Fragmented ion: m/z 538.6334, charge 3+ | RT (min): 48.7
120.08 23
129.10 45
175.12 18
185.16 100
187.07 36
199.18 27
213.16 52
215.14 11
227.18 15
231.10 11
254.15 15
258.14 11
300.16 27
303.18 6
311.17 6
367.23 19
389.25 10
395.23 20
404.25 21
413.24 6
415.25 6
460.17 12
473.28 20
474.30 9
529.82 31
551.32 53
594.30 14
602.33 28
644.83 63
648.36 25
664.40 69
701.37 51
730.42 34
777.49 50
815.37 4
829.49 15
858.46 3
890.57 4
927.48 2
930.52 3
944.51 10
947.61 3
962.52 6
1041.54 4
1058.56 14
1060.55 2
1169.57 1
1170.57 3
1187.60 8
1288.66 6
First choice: VLITENDVKEGLQR - 99%
Mods: none
Formula: C69H120N20O24
Calculated monoisotopic mass: 1612.8784 Da
Intensity explained: 53%
Cleavages seen: 11 of 13
Peak labels:
m/z 175.12: y1
m/z 303.18: y2
m/z 473.28: y4
m/z 602.33: y5
m/z 730.42: y6
m/z 829.49: y7
m/z 415.25: y7^2
m/z 944.51: y8
m/z 1058.56: y9
m/z 1187.60: y10
m/z 594.30: y10^2
m/z 1288.66: y11
m/z 644.83: y11^2
m/z 701.37: y12^2
m/z 213.16: b2
m/z 927.48: y8-NH3
m/z 1041.54: y9-NH3
m/z 1170.57: y10-NH3
m/z 185.16: a2
m/z 199.18: int(LI-CO)
m/z 215.14: int(IT)
m/z 227.18: int(LI)
m/z 231.10: int(TE)
m/z 258.14: int(KE)
m/z 460.17: int(TEND)
Likely interfering peptide: EGIILFKEK (2+, m/z 538.82): b2 187.07, b3 300.16, y3 404.25, b4 413.24, y4 551.32, y5 664.40, y6 777.49, y7 890.57

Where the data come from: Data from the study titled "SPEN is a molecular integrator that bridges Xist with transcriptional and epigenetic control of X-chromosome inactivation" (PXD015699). Species: Mus musculus. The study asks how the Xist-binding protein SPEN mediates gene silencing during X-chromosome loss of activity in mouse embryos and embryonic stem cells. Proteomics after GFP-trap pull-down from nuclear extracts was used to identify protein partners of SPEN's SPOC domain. Conditions of this sample: material: nuclear extract; extract: GFP-trap immunoprecipitate. The peptides come from proteins digested with trypsin. The mass spectrometer used was Q Exactive HF-X, with HCD as the fragmentation method.